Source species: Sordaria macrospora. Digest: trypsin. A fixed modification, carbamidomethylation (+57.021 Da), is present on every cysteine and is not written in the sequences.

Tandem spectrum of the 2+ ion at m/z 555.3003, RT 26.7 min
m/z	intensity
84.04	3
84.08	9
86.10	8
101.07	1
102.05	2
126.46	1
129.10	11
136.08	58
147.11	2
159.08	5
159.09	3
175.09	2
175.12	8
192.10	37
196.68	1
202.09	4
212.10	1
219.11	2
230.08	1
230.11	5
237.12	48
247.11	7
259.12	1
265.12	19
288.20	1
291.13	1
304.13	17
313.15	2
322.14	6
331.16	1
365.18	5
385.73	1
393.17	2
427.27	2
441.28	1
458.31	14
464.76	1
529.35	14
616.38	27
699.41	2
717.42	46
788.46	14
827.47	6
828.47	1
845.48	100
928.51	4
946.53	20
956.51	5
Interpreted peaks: 175.12 -> y1+ +R, 288.20 -> y2+ +I, 458.31 -> y4+ +GL, 529.35 -> y5+ +A, 616.38 -> y6+ +S, 717.42 -> y7+ +T, 788.46 -> y8+ +A, 845.48 -> y9+ +G, 946.53 -> y10+ +T, 265.12 -> b2+ +YT, 322.14 -> b3+ +G, 393.17 -> b4+ +A, 441.28 -> y4-NH3+, 699.41 -> y7-H2O+, 385.73 -> y8-H2O++, 827.47 -> y9-H2O+, 928.51 -> y10-H2O+, 464.76 -> y10-H2O++, 247.11 -> b2-H2O+, 304.13 -> b3-H2O+, 237.12 -> a2+, 365.18 -> a4+, 159.08 -> int. TG, 212.10 -> int. TGA-H2O, 230.11 -> int. TGA, 331.16 -> int. TGAT, 86.10 -> Imm-L/I, 136.08 -> Imm-Y
Possible sequences: {"YTGATSAGLIR": 0.99}
Theoretical neutral mass: 1108.5877 Da
Intensity explained: 83%
Backbone bonds with an ion: 9 of 10
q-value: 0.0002
Organism: Sordaria macrospora
Measured neutral mass: 1108.586 Da
Peptide ends: one end was not made by the enzyme
Residues whose order the peaks leave open: G8-L9